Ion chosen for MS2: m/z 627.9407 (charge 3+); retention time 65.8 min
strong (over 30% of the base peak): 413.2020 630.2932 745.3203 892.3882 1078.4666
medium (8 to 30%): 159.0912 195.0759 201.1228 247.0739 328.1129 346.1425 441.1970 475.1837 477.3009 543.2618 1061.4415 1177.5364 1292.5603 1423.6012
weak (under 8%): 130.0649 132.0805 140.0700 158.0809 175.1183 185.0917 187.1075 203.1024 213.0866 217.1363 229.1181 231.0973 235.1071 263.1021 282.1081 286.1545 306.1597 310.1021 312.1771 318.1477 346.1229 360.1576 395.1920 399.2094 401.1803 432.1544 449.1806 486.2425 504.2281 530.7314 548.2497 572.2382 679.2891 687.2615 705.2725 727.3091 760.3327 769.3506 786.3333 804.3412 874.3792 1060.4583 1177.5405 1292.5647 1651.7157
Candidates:
  ETDIMDVWFDSGSSHR: near certain
Molecular formula: C80H116N22O29S; Precursor error: +0.2 ppm; Bonds covered: 14 of 15; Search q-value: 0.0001; Residues the ladder does not order: E1-T2
Peak assignments:
175.1183 → y1 +R
312.1771 → y2 +H
399.2094 → y3 +S
486.2425 → y4 +S
543.2618 → y5 +G
630.2932 → y6 +S
745.3203 → y7 +D
892.3882 → y8 +F
1078.4666 → y9 +W
1177.5405 → y10 +V
1292.5647 → y11 +D
1423.6012 → y12 +M
1651.7157 → y14 +DI
231.0973 → b2 +ET
346.1229 → b3 +D
705.2725 → b6 +IMD
804.3412 → b7 +V
727.3091 → y7-H2O
874.3792 → y8-H2O
1060.4583 → y9-H2O
1061.4415 → y9-NH3
530.7314 → y9-H2O^2+
760.3327 → y13-NH3^2+
213.0866 → b2-H2O
328.1129 → b3-H2O
441.1970 → b4-H2O
572.2382 → b5-H2O
687.2615 → b6-H2O
786.3333 → b7-H2O
203.1024 → a2
201.1228 → int DI-CO
229.1181 → int DI
235.1071 → int FD-CO
247.0739 → int MD
263.1021 → int FD
286.1545 → int VW
346.1425 → int MDV
360.1576 → int DIM
401.1803 → int DVW
449.1806 → int WFD
475.1837 → int DIMD
548.2497 → int DVWF
159.0912 → immonium W

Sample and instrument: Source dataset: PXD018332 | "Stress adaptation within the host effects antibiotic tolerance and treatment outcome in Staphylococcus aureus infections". Sample source (organism): Staphylococcus aureus. Proteins were cut into peptides with trypsin. Analysis was carried out on Q Exactive.